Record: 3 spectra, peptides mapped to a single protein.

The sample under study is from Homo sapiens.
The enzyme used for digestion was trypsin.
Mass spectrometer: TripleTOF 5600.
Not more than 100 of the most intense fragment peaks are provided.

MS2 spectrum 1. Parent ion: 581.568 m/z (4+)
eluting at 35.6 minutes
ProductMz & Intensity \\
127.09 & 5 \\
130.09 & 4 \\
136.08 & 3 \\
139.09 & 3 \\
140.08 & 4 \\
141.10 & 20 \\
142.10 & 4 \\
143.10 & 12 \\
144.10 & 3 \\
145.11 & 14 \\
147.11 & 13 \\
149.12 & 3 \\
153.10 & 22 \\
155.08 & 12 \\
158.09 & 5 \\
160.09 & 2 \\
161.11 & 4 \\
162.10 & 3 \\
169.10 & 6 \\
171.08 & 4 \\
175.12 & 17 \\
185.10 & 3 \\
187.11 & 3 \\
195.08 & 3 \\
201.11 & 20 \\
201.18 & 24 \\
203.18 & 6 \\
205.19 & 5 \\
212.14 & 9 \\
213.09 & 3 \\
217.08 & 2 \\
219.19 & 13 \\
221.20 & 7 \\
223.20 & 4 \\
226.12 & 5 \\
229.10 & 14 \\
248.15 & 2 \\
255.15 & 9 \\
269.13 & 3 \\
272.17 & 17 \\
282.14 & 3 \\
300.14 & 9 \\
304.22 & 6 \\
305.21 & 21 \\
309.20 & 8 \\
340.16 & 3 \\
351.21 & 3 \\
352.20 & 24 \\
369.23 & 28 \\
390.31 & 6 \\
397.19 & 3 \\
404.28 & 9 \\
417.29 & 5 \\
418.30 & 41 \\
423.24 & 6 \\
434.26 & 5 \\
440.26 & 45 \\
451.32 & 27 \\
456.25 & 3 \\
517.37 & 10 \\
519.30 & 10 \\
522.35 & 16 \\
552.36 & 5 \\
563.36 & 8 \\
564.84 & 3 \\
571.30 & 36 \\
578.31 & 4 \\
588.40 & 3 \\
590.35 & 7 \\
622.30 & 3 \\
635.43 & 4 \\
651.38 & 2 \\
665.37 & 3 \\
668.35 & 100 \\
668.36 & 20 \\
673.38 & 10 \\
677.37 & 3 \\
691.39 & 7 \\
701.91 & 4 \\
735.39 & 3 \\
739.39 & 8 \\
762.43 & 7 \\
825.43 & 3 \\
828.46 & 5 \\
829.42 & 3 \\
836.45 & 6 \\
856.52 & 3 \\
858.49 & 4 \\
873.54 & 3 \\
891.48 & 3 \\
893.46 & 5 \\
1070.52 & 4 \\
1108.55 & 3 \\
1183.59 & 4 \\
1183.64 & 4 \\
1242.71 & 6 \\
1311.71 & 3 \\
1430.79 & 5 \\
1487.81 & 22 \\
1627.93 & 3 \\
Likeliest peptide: [iTRAQ8plex]-IVAERPGTNSTGPAPMAPPR [secure, 99%]
Peaks accounted for: int PG-CO 127.09, int PA-CO 141.10, int PG 155.08, y(1)-NH3 158.09, int PA 169.10, y(1) 175.12, int PM-CO 201.11, int PM 229.10, y(2)-NH3 255.15, y(2) 272.17, int APM 300.14, whole tag 305.21, y(3)-NH3 352.20, y(3) 369.23, a(1) 390.31, int PAPM 397.19, b(1) 418.30, y(4)-NH3 423.24, y(4) 440.26, b(2) 517.37, b(8)++ 564.84, y(5) 571.30, b(3) 588.40, b(10)++ 665.37, y(6) 668.35, b(12)-H2O++ 735.39, y(7) 739.39, b(14)++ 828.46, y(8) 836.45, b(5)-NH3 856.52, b(5) 873.54, y(9) 893.46, b(9) 1242.71, b(10)-H2O 1311.71, b(11) 1430.79, b(12) 1487.81

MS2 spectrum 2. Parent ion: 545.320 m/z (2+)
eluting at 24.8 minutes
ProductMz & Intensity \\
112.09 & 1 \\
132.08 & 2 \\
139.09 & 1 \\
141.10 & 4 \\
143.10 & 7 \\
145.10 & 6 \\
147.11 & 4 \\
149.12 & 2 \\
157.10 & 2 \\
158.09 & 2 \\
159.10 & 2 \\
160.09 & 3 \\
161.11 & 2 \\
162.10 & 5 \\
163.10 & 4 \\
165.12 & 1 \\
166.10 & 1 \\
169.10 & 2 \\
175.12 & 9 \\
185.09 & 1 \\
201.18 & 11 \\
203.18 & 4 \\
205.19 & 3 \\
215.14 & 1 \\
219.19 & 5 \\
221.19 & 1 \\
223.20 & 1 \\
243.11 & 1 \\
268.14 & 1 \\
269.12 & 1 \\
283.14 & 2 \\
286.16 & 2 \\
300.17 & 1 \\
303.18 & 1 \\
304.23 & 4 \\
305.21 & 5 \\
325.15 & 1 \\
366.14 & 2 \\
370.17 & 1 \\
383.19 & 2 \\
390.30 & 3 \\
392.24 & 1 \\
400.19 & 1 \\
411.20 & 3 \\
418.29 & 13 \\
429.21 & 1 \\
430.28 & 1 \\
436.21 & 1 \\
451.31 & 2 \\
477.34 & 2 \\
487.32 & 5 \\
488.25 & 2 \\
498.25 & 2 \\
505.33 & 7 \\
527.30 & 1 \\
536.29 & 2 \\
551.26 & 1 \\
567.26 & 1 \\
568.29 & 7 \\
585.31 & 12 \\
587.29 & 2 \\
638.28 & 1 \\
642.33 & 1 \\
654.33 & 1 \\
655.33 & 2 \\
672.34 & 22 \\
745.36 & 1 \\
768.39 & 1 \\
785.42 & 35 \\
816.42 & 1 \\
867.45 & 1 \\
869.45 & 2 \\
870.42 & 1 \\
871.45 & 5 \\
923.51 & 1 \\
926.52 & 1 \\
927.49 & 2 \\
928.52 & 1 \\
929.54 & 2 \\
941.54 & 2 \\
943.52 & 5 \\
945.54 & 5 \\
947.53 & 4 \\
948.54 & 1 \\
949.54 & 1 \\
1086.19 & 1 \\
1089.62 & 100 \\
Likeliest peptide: [iTRAQ8plex]-LSPANQR [secure, 98%]
Peaks accounted for: R-NH3 immonium 112.09, y(1)-NH3 158.09, y(1) 175.12, int PAN 283.14, y(2) 303.18, whole tag 305.21, a(1) 390.30, y(3)-NH3 400.19, int PANQ 411.20, b(1) 418.29, a(2) 477.34, b(2)-H2O 487.32, y(4) 488.25, b(2) 505.33, y(5)-NH3 568.29, y(5) 585.31, y(6)-H2O 654.33, y(6)-NH3 655.33, y(6) 672.34

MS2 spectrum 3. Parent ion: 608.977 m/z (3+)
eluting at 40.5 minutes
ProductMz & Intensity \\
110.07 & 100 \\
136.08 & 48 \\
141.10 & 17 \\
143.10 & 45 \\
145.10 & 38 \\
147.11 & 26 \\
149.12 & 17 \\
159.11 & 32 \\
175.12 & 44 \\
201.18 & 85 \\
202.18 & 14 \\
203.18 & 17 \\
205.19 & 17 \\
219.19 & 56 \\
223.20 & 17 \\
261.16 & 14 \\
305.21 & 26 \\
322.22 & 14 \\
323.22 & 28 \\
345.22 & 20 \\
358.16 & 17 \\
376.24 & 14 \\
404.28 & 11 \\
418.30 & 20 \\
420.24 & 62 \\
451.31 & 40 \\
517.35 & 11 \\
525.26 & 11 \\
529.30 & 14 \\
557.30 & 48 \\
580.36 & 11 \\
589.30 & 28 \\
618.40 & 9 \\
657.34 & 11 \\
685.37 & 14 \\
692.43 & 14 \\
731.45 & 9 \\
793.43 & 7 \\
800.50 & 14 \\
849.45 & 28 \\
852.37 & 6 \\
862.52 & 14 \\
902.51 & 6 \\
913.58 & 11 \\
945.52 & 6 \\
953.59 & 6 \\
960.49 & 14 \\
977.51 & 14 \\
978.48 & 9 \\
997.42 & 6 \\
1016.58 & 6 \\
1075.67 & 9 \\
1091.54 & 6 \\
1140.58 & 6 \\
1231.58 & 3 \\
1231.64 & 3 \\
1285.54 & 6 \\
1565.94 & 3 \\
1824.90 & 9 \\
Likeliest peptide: [iTRAQ8plex]-DHQYQFLEDAVR [secure, 99%]
Peaks accounted for: H immonium 110.07, Y immonium 136.08, y(1) 175.12, y(3) 345.22, b(1) 420.24, a(2) 529.30, b(2) 557.30, y(5) 589.30, b(3) 685.37, y(7) 849.45, y(8)-NH3 960.49, y(8) 977.51, y(9) 1140.58

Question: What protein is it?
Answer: Transcription intermediary factor 1-beta (TRIM28, Q13263).

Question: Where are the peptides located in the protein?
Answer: DHQYQFLEDAVR (239-250), IVAERPGTNSTGPAPMAPPR (408-427), LSPANQR (696-702).

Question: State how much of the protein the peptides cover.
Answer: 5% of the protein: 39 of 835 residues.